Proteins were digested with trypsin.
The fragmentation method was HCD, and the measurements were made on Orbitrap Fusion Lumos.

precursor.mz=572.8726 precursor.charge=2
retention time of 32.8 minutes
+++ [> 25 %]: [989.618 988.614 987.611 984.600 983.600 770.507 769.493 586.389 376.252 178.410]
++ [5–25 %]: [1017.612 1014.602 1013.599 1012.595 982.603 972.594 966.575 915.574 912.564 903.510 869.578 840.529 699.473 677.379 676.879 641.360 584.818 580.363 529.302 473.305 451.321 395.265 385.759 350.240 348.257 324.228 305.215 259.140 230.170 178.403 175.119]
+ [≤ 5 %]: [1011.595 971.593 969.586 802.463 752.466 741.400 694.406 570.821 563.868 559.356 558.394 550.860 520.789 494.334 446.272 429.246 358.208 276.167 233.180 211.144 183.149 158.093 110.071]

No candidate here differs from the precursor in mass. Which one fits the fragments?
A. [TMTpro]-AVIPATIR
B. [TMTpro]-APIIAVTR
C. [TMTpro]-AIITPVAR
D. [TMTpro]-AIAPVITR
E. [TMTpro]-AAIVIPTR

[TMTpro]-APIIAVTR, candidate B. Matched b and y ions per candidate: 3 for A, 11 for B, 3 for C, 5 for D and 5 for E.

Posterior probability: 99%
Peaks accounted for: y1 (175.119), y2 (276.167), y4 (446.272), y5 (559.356), y7 (769.493), b1 (376.252), b2 (473.305), b3 (586.389), b4 (699.473), b5 (770.507), b6 (869.578), y1-NH3 (158.093), y2-NH3 (259.140), y3-NH3 (358.208), y4-NH3 (429.246), y7-NH3 (752.466), a1 (348.257), a3 (558.394), prec-H2O^2 (563.868), int. PII (324.228), int. PIIA (395.265), int. PIIAV (494.334), tag ion (305.215)